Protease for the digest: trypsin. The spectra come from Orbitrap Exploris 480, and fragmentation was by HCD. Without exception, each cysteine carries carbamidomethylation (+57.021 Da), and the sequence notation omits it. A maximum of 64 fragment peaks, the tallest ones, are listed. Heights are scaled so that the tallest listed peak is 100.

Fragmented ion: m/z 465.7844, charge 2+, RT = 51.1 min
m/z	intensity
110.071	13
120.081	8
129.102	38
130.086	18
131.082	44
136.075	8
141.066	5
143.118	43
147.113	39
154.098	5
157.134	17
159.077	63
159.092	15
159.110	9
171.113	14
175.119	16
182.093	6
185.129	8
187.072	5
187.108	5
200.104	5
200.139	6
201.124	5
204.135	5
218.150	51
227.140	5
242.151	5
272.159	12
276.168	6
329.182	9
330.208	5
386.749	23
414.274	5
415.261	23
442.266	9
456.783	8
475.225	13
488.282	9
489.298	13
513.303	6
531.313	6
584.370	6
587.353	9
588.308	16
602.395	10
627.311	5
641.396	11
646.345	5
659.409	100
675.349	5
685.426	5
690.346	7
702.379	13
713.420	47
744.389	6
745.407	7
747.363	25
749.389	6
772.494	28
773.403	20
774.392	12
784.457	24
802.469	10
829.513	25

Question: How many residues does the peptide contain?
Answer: Number of residues: 9.

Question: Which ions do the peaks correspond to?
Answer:
147.113,y1 +K
218.150,y2 +A
531.313,y5 +ALE
659.409,y6 +K
330.208,y6++
772.494,y7 +I
386.749,y7++
159.077,b2 +SA
272.159,b3 +I
713.420,b7
784.457,b8 +A
129.102,y1-H2O
130.086,y1-NH3
200.139,y2-H2O
201.124,y2-NH3
329.182,y3-H2O
442.266,y4-H2O
513.303,y5-H2O
641.396,y6-H2O
141.066,b2-H2O
131.082,a2
685.426,a7
456.783,precursor-H2O++
157.134,internal AI-CO
185.129,internal AI

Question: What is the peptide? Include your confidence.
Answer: SAIKALEAK
Match confidence: 0.99

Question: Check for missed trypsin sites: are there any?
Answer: Total missed: 1 (after K4).

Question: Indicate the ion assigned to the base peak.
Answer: m/z 659.409 is due to y6, that is, the last 6 residues (KALEAK), charge 1+.

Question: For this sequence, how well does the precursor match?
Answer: The theoretical m/z is 465.7846, which gives an error of -0.4 ppm.